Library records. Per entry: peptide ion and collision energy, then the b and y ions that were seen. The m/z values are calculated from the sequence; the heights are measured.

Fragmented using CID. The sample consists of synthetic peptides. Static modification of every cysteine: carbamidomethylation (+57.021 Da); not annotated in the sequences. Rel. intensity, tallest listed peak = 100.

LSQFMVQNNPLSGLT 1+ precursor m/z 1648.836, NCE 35
476.250 = 5% (b4)
490.287 = 2% (y5)
587.340 = 21% (y6)
701.383 = 15% (y7)
706.359 = 11% (b6)
815.426 = 15% (y8)
834.418 = 21% (b7)
943.484 = 52% (y9)
948.461 = 29% (b8)
1042.553 = 30% (y10)
1062.504 = 100% (b9)
1159.556 = 10% (b10)
1173.593 = 24% (y11)
1272.641 = 29% (b11)
1320.662 = 14% (y12)
1359.673 = 23% (b12)
1416.694 = 27% (b13)
1448.720 = 13% (y13)
1529.778 = 67% (b14)
1535.752 = 2% (y14)

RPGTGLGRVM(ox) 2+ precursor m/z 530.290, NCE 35
166.053 = 37% (y1)
235.130 = 4% (b5 2+)
254.161 = 30% (b2)
265.122 = 26% (y2)
296.168 = 2% (y5 2+)
311.183 = 3% (b3)
320.182 = 4% (b7 2+)
324.679 = 1% (y6 2+)
375.202 = 1% (y7 2+)
398.233 = 89% (b8 2+)
412.230 = 9% (b4)
421.223 = 16% (y3)
447.767 = 100% (b9 2+)
452.239 = 10% (y9 2+)
469.252 = 16% (b5)
478.244 = 3% (y4)
582.336 = 9% (b6)
591.328 = 7% (y5)
639.357 = 7% (b7)
648.350 = 5% (y6)
749.397 = 1% (y7)
795.458 = 17% (b8)
806.419 = 21% (y8)
894.527 = 63% (b9)
903.472 = 28% (y9)

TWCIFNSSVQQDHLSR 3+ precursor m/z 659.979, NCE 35
188.121 = 1% (y3 2+)
256.651 = 1% (y4 2+)
262.151 = 1% (y2)
288.134 = 8% (b2)
314.164 = 1% (y5 2+)
375.235 = 1% (y3)
378.193 = 1% (y6 2+)
442.223 = 1% (y7 2+)
448.165 = 3% (b3)
491.757 = 1% (y8 2+)
512.294 = 1% (y4)
535.273 = 2% (y9 2+)
561.249 = 2% (b4)
578.789 = 3% (y10 2+)
627.321 = 2% (y5)
635.810 = 4% (y11 2+)
708.317 = 1% (b5)
709.345 = 24% (y12 2+)
755.379 = 1% (y6)
765.887 = 25% (y13 2+)
802.352 = 1% (b13 2+)
822.360 = 1% (b6)
845.902 = 100% (y14 2+)
858.894 = 1% (b14 2+)
883.438 = 1% (y7)
902.410 = 1% (b15 2+)
909.392 = 1% (b7)
938.942 = 1% (y15 2+)
982.506 = 1% (y8)
996.424 = 1% (b8)
1069.538 = 1% (y9)
1095.493 = 1% (b9)
1156.571 = 1% (y10)
1223.551 = 1% (b10)
1270.613 = 1% (y11)
1417.682 = 1% (y12)
1466.637 = 1% (b12)

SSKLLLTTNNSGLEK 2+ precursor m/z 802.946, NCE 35
276.155 = 2% (y2)
303.166 = 4% (b3)
372.237 = 1% (b7 2+)
381.193 = 2% (y7 2+)
389.239 = 2% (y3)
416.250 = 18% (b4)
446.261 = 5% (y4)
482.241 = 1% (y9 2+)
529.334 = 26% (b5)
533.293 = 7% (y5)
580.320 = 1% (b11 2+)
595.325 = 1% (y11 2+)
608.830 = 1% (b12 2+)
642.419 = 44% (b6)
647.336 = 9% (y6)
651.867 = 1% (y12 2+)
665.372 = 1% (b13 2+)
715.914 = 15% (y13 2+)
743.466 = 18% (b7)
759.430 = 4% (y14 2+)
761.379 = 24% (y7)
844.514 = 6% (b8)
862.427 = 45% (y8)
958.557 = 3% (b9)
963.474 = 100% (y9)
1072.600 = 3% (b10)
1076.558 = 79% (y10)
1159.632 = 4% (b11)
1189.642 = 48% (y11)
1216.653 = 1% (b12)
1302.726 = 20% (y12)
1329.737 = 5% (b13)
1430.821 = 1% (y13)
1458.780 = 7% (b14)

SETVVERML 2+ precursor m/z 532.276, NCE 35
217.082 = 21% (b2)
263.142 = 11% (y2)
318.130 = 15% (b3)
324.181 = 1% (y5 2+)
401.209 = 29% (b7 2+)
417.198 = 26% (b4)
419.243 = 27% (y3)
424.239 = 15% (y7 2+)
466.729 = 29% (b8 2+)
516.266 = 23% (b5)
548.286 = 60% (y4)
645.309 = 7% (b6)
647.354 = 100% (y5)
746.423 = 25% (y6)
801.410 = 23% (b7)
847.471 = 49% (y7)
932.451 = 22% (b8)
976.513 = 1% (y8)